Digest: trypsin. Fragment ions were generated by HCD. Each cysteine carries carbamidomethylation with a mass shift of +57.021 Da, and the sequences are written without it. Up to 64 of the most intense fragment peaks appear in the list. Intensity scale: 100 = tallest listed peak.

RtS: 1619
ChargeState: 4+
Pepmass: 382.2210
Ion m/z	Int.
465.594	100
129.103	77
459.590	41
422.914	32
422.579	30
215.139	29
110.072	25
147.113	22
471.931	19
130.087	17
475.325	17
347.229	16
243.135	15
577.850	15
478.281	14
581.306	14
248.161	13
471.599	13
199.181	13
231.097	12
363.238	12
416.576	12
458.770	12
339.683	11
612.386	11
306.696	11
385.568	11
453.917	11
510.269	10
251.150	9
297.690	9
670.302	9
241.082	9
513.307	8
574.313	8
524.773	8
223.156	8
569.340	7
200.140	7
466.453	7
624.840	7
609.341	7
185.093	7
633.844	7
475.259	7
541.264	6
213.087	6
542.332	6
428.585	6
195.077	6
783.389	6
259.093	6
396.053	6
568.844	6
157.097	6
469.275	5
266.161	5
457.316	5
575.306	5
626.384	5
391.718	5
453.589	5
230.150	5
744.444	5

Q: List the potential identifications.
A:
1. LEEAKTELHKVTK | 0.99

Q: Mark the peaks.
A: 110.072 immonium H; 129.103 y1-18; 130.087 y1-17; 147.113 y1; 215.139 a2; 230.150 y2-18; 243.135 b2; 248.161 y2; 297.690 y5-18^2+; 306.696 y5^2+; 347.229 y3; 363.238 y6^2+; 385.568 y10^3+; 428.585 y11^3+; 457.316 y4-18; 469.275 y8-18^2+; 471.599 y12^3+; 471.931 y12^3+ 13C; 475.325 y4; 478.281 y8^2+; 542.332 y9^2+; 568.844 y10-18^2+; 569.340 y10-17^2+; 577.850 y10^2+; 612.386 y5; 783.389 b7-18

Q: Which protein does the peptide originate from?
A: ADP-ribosylation factor-like protein 4C (ARL4C, P56559), residues 101 to 113.

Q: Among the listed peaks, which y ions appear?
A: y1, y2, y3, y4, y5, y6, y8, y9, y10, y11 and y12.

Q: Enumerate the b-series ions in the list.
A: b2.

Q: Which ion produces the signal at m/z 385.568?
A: m/z 385.568 is due to y10^3+, that is, the last 10 residues (AKTELHKVTK), charge 3+.